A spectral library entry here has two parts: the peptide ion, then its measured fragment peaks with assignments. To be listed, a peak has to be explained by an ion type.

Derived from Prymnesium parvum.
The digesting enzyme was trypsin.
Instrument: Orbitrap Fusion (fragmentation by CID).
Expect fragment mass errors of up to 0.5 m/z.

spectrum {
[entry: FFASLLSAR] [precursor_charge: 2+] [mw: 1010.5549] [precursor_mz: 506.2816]
718.49	28 y7 isotope,
717.47	100 y7,
680.25	7 b6 isotope,
679.37	16 b6,
647.41	5 y6 isotope,
646.42	39 y6,
567.30	5 b5 isotope,
566.28	28 b5,
559.32	18 y5,
548.31	9 b5-H2O,
497.29	32 precursor-H2O++,
453.29	24 b4,
446.31	55 y4,
366.08	30 b3,
333.17	48 y3,
295.09	49 b2,
267.20	70 a2,
246.16	10 y2,
229.10	6 y2-NH3,
175.20	10 y1
}
How sure: 0.99